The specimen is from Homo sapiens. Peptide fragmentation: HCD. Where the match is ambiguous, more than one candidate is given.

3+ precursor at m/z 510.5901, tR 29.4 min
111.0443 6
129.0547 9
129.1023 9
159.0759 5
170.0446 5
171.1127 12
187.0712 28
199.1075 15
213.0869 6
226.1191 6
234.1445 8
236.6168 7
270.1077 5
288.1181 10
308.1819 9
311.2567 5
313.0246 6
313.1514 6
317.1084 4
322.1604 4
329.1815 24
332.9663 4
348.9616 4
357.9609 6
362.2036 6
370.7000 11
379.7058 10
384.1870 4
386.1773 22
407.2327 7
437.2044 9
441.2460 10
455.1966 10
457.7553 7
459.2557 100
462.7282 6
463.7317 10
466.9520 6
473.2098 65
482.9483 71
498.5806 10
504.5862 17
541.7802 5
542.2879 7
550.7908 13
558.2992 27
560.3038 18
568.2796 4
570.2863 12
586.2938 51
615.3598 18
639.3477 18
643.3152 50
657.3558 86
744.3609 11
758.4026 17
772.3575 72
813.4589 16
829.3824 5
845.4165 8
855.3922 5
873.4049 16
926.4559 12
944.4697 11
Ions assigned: y2 +SK = 234.1445 | y4 +GA = 362.2036 | y5 +P = 459.2557 | y6 +T = 560.3038 | y7 +P = 657.3558 | y7²⁺ = 329.1815 | y8 +T = 758.4026 | y8²⁺ = 379.7058 | y10 +GE = 944.4697 | b4 = 386.1773 | b5 +S = 473.2098 | b6 +I = 586.2938 | b7 +G = 643.3152 | b7²⁺ = 322.1604 | b8 +E = 772.3575 | b9 +T = 873.4049 | b9²⁺ = 437.2044 | y1-H2O = 129.1023 | y5-H2O = 441.2460 | y6-H2O = 542.2879 | y7-H2O = 639.3477 | y8-H2O²⁺ = 370.7000 | y10-H2O = 926.4559 | y10-H2O²⁺ = 463.7317 | b5-H2O = 455.1966 | b6-H2O = 568.2796 | b9-H2O = 855.3922 | a6 = 558.2992 | a8 = 744.3609 | precursor-H2O³⁺ = 504.5862 | int AS = 159.0759 | int IG = 171.1127 | int GE = 187.0712 | int TP = 199.1075 | int PGA = 226.1191 | int GET-H2O = 270.1077 | int GET = 288.1181 | int PGAS = 313.1514 | int GGDS = 317.1084
Proposed sequence: RGGDSIGETPTPGASK
ID confidence: 0.99
Alternatives: n/a
Modified residues: none; Precursor error: +0.2 ppm; Matched intensity: 76%; From protein: Splicing factor 3B subunit 1 (SF3B1, O75533); Position in protein: 318-333; Taxon: Homo sapiens; Stretches of unproven order: R1-D4, G13-A14, S15-K16